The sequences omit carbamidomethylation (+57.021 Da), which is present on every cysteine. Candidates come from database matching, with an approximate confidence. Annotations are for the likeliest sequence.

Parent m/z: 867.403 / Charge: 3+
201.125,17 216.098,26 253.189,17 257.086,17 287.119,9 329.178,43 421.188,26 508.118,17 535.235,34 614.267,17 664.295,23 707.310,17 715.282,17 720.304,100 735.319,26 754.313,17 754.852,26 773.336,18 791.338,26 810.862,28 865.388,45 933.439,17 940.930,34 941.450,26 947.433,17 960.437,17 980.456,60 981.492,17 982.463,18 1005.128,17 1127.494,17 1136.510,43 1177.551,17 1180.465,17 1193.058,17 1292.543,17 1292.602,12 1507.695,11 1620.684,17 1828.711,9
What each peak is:
421.188  y4
535.235  y5 +N
720.304  y7 +GQ
980.456  y9 +LF
933.439  y17++
1136.510  y20++ +CM[Oxidation]V
1193.058  y21++ +I
216.098  b2 +SQ
329.178  b3 +I
735.319  b6 +CM[Oxidation]V
1507.695  b13
754.313  b13++
1620.684  b14 +I
810.862  b14++
940.930  b16++ +LF
1292.602  y12-NH3
1127.494  y20-H2O++
960.437  b17-H2O++
707.310  a6
Rank 1: SQICM[Oxidation]VGDRLDTDILFGQNGGCK
Reliability: probable
Molecular formula: C106H174N32O38S3; Theoretical neutral mass: 2599.1829 Da; Intensity explained: 58%; Bond coverage: 8 of 22; Measured neutral mass: 2599.187 Da; Residues the ladder does not order: S1-Q2, C4-V6, G7-D13, L15-F16, G17-Q18, G20-K23

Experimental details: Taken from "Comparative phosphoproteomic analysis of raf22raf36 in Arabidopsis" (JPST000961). Source organism: Arabidopsis thaliana. The study examines how the Raf-like kinases Raf36 and Raf22, which act downstream of SnRK2 kinases, shape abscisic acid (ABA) signalling in Arabidopsis. Phosphoproteomes of wild-type and raf22raf36-1 double mutant plants were compared to find proteins phosphorylated downstream of these kinases. Phosphopeptide-enriched protein digests from Arabidopsis plants analysed by LC-MS/MS on a TripleTOF 5600. Digestion enzyme: trypsin. Spectrometer: TripleTOF 5600.